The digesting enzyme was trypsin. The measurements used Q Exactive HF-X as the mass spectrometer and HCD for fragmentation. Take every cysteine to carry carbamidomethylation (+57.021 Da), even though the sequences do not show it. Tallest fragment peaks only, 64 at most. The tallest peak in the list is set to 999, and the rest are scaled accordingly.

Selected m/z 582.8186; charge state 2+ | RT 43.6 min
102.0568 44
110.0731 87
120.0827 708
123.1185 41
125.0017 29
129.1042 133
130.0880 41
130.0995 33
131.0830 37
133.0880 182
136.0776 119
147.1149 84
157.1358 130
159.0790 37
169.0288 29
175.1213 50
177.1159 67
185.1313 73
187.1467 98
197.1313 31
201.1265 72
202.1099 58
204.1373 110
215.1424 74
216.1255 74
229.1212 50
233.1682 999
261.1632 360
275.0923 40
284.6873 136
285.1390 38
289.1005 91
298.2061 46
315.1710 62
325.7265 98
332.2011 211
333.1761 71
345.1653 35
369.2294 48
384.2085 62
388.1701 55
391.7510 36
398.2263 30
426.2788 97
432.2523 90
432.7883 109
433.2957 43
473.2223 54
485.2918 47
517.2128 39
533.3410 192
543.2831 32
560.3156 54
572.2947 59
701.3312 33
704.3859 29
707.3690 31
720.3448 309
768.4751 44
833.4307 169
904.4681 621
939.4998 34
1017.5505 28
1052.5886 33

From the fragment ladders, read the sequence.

The precursor at m/z 582.8186 with charge 2+ has a neutral mass of 1163.623 Da.

y series (read from the C-terminus; start 19.018, water plus a proton):
y1 147.1149: +128.0971 = K
y2 204.1373: +57.0224 = G
y4 432.2523: +228.1150 = a gap (could be D + L/I, or E + V, in either order)
y5 560.3156: +128.0633 = Q
y6 720.3448: +160.0292 = C(+57.02)
y7 833.4307: +113.0859 = L/I
y8 904.4681: +71.0374 = A
y9 1017.5505: +113.0824 = L/I
Delta (MH+ - last y): 147.08 = F

b series (read from the N-terminus; start 1.007, a proton):
b2 261.1632: +260.1559 = a gap (could be F + L/I, in either order)
b3 332.2011: +71.0379 = A

Reading, N- to C-terminus: FLALCQ(228.1150 Da)GK (unresolved stretches are given as masses). L is written for L/I.

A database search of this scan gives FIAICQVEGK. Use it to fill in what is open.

228.1150 Da is VE, whose residues add up to 228.111.
Total: 1163.601 Da calculated, 1163.623 Da from the precursor.

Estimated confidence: confident, 99%
Fragment matches: [(147.1149, "y1 +K"), (204.1373, "y2 +G"), (432.2523, "y4 +VE"), (560.3156, "y5 +Q"), (720.3448, "y6 +C"), (833.4307, "y7 +I"), (904.4681, "y8 +A"), (1017.5505, "y9 +I"), (261.1632, "b2 +FI"), (332.2011, "b3 +A"), (129.1042, "y1-H2O"), (130.0880, "y1-NH3"), (315.1710, "y3-H2O"), (543.2831, "y5-NH3"), (233.1682, "a2"), (157.1358, "IA-CO internal"), (185.1313, "IA internal"), (201.1265, "VE-CO internal"), (229.1212, "VE internal"), (289.1005, "CQ internal"), (345.1653, "AIC internal"), (388.1701, "CQV internal"), (473.2223, "AICQ internal"), (517.2128, "CQVE internal"), (102.0568, "E immonium"), (120.0827, "F immonium")]